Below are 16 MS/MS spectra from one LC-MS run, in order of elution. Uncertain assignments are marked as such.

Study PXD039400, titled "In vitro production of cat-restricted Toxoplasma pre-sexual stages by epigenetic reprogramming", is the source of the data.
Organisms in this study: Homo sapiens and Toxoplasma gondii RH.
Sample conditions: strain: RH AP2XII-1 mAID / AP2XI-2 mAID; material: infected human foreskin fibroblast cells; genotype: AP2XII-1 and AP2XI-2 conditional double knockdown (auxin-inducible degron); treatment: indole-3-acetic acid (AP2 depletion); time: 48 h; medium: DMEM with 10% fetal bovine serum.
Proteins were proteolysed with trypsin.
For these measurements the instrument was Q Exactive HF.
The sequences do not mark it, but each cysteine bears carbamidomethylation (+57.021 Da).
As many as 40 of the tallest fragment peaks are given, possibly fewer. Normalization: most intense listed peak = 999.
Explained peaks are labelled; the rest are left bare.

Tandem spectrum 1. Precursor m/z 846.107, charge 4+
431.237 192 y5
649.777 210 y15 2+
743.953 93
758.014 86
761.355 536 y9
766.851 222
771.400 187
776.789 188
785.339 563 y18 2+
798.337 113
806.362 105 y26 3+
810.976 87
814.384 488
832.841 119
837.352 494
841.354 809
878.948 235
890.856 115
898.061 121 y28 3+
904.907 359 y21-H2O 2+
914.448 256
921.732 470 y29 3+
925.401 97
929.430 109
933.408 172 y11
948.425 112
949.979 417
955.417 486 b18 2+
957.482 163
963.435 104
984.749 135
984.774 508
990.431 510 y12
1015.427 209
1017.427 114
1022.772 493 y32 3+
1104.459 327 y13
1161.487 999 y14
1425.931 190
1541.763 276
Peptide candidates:
1) EGEDSTACDRPHAEGSLPSSHGNGGDGGTDGGAAR - 0.90
Calculated monoisotopic mass: 3380.3944 Da; From protein: High-temperature-induced dauer-formation protein (TGRH88_041970, A0A7J6K0Z7)

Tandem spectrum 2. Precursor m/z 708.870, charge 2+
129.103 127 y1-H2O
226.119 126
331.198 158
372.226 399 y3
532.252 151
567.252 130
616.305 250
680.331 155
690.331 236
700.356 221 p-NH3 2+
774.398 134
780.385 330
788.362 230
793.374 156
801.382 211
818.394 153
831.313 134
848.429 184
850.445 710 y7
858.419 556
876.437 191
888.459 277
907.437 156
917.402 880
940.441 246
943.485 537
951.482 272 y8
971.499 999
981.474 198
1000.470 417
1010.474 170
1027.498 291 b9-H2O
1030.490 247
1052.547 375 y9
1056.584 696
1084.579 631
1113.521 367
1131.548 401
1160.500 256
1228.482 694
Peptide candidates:
1) QVHTTPFSFPQK - 0.90
Calculated monoisotopic mass: 1415.7197 Da; From protein: Carbamoyl phosphate synthetase II (BN1205_030630, B9QN40)

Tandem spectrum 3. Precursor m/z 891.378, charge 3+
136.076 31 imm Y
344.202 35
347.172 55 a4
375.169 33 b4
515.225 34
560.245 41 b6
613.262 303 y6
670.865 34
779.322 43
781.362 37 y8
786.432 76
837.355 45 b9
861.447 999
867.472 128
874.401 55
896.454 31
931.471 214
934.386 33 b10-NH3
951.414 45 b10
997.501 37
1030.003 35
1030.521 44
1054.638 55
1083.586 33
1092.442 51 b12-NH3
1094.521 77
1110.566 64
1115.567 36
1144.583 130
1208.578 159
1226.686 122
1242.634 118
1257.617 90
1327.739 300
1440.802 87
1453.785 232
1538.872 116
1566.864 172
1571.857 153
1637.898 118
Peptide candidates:
1) YGGPNAGGYNTGYNNGYGNPAPGGYGY - 0.60

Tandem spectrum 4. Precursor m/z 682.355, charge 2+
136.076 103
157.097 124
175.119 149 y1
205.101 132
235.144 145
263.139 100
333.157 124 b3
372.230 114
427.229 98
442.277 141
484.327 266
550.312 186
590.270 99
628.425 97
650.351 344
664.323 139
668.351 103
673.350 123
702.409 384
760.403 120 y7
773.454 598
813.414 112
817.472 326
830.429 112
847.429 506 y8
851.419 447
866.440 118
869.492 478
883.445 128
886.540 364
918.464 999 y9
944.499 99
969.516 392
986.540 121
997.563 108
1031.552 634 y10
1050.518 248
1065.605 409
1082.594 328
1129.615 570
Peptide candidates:
1) NAFLASSLEANAR - 0.99
Calculated monoisotopic mass: 1362.6892 Da; From protein: Uncharacterized protein (BN1205_046065, A0A125YN42)

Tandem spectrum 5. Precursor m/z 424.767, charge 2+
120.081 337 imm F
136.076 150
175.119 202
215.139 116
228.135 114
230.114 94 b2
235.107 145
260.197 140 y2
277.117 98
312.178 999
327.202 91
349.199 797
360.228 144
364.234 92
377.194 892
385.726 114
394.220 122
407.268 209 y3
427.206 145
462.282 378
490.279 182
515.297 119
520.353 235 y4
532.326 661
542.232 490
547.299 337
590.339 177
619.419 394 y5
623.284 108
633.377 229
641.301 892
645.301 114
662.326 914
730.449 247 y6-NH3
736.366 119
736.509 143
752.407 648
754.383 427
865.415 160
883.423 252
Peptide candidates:
1) TQVLFLK - 0.90
Calculated monoisotopic mass: 847.5167 Da

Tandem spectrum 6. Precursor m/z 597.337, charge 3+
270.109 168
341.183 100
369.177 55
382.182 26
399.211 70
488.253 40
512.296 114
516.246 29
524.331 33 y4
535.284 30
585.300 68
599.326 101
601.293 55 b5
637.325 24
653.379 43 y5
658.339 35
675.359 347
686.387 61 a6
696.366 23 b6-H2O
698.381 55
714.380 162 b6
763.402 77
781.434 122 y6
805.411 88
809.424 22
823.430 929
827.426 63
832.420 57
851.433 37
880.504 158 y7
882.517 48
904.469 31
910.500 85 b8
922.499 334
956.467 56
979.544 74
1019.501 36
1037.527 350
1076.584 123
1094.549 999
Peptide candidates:
1) DRLESIPVVQEHLVR - 0.90
Calculated monoisotopic mass: 1788.9846 Da; From protein: RING-type E3 ubiquitin transferase (BN1205_079755, V5BD48)

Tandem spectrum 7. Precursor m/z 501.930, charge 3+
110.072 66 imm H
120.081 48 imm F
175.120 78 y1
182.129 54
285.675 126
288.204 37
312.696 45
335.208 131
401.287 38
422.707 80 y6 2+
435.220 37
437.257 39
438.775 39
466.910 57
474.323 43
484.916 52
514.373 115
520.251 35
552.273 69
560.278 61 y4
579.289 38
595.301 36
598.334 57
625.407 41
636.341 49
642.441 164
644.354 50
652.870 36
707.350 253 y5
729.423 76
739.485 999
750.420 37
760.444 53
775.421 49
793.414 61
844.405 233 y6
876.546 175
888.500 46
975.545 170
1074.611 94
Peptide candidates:
1) QIASFIHFEQQR - 0.90
Calculated monoisotopic mass: 1502.7630 Da

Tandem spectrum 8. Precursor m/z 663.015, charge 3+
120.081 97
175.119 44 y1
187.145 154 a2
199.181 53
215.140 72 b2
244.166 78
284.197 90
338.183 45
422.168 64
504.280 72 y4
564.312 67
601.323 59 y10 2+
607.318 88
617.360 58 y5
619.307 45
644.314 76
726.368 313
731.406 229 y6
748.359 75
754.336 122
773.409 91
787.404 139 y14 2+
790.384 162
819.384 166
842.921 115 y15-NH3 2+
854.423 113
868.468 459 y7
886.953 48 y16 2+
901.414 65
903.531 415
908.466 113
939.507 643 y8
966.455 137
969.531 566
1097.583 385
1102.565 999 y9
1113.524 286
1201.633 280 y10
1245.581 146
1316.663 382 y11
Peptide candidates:
1) TLAQSGLDVYAHNIETVR - 0.99
Calculated monoisotopic mass: 1986.0171 Da; From protein: Lipoyl synthase, apicoplast (lipA, Q86G50)

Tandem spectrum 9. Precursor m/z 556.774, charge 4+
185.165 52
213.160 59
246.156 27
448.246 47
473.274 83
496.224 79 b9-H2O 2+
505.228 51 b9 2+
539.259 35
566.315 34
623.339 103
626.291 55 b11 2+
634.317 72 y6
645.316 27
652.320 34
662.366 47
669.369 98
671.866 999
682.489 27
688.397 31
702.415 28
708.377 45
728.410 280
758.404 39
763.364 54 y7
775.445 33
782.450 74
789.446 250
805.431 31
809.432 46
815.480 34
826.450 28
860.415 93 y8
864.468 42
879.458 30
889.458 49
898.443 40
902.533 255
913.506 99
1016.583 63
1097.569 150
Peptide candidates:
1) HDAAQHTFTLEIPEGGFPEK - 0.90
Calculated monoisotopic mass: 2223.0596 Da

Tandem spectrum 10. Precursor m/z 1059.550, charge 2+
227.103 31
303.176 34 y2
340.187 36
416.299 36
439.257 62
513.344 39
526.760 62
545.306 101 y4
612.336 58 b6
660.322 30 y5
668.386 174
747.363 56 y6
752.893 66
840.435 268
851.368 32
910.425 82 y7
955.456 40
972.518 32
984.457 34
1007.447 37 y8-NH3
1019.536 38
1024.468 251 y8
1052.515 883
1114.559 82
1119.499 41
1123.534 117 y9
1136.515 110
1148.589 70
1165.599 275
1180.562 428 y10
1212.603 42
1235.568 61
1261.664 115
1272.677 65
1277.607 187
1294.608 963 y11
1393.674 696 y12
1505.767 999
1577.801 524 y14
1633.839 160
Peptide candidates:
1) GLEQLALVNGVNYSDLEQR - 0.99
Calculated monoisotopic mass: 2117.0753 Da; From protein: Branchpoint-bridging protein (BN1205_099960, B6K9F2)
Probable co-eluting peptide: YASICQQNGIVPIVEPEILPDGDHDLKR, 3+, precursor 1059.54. Ions: 416.299 y3, 668.386 y5, 840.435 y7, 851.368 b7, 955.456 y8, 1052.515 y9, 1165.599 y10

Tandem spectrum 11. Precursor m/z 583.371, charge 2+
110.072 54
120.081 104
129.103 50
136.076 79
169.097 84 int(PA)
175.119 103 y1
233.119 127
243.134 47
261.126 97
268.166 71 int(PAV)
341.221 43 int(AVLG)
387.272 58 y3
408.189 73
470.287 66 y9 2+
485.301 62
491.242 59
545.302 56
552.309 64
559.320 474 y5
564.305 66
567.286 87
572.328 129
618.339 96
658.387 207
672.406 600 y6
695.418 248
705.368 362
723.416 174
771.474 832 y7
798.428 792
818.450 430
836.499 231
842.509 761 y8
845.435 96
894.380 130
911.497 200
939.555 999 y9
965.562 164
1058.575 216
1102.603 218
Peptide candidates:
1) LLPAVLGDIVR - 0.99
Calculated monoisotopic mass: 1164.7230 Da

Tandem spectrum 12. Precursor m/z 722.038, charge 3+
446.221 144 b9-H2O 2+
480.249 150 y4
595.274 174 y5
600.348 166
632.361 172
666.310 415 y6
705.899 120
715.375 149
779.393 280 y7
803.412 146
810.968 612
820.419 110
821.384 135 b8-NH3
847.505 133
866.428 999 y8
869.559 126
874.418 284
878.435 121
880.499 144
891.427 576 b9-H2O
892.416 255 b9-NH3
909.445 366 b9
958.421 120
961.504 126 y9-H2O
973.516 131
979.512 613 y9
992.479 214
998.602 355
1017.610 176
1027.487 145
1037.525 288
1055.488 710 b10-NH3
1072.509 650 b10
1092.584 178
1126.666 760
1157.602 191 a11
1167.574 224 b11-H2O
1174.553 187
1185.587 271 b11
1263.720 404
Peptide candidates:
1) QLAVSHDSAYLLSIADEGFK - 0.90
Calculated monoisotopic mass: 2163.0848 Da; From protein: WD domain, G-beta repeat-containing protein (BN1205_023260, B6KJT5)
Probable co-eluting peptide: QIEAVPLFHQEQLIIQVR, 3+, precursor 721.08. Ions: 869.559 y7, 998.602 y8, 1126.666 y9, 1263.720 y10

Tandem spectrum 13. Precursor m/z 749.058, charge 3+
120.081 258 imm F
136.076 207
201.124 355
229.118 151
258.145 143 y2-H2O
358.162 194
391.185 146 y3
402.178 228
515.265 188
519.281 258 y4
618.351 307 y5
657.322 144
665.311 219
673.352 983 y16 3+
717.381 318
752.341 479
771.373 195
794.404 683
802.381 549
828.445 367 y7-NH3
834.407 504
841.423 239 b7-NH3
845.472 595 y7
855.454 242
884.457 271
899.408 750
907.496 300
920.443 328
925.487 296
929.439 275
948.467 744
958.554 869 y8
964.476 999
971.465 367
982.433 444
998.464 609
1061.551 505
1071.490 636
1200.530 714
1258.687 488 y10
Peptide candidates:
1) LNQNQLFENWLQVVKDEK - 0.90
Calculated monoisotopic mass: 2244.1539 Da

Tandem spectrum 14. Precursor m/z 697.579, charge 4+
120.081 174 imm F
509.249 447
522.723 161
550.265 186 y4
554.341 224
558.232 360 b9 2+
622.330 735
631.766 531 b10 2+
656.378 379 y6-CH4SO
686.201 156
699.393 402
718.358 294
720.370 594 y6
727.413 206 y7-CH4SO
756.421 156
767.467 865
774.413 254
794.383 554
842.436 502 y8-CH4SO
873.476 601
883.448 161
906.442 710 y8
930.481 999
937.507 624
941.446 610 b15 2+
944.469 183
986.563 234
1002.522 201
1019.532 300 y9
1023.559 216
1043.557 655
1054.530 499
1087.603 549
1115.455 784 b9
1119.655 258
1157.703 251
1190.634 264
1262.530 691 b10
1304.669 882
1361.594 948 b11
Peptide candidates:
1) THHFYQDDAFVYPFLDAGLLM[Oxidation]DR - 0.90
Calculated monoisotopic mass: 2786.2799 Da; From protein: N-acetylgalactosaminide beta-1,3-galactosyltransferase (BN1205_091825, A0A125YWA4)

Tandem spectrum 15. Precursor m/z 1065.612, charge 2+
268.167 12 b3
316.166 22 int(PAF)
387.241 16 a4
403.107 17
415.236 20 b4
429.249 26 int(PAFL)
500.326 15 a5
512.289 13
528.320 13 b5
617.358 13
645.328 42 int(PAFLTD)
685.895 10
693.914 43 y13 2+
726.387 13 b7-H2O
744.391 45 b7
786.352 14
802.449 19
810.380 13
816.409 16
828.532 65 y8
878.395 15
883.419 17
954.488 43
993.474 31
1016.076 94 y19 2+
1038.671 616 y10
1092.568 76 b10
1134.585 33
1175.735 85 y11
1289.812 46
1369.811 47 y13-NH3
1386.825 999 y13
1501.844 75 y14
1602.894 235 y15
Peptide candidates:
1) VPAFLTDPNHPIGSLLLGLR - 0.90
Calculated monoisotopic mass: 2129.1997 Da

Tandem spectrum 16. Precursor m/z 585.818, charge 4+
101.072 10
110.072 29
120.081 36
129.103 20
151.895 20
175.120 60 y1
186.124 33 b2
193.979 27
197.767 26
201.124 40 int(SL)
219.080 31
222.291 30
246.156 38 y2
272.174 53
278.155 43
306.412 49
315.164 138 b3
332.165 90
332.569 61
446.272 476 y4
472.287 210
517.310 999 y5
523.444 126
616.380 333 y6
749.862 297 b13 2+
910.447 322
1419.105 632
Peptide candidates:
1) GKEPEDELEREVSLLVASIAR - 0.90
Calculated monoisotopic mass: 2339.2333 Da; From protein: 5'-nucleotidase, C-terminal domain-containing protein (BN1205_091970, B9QKB4)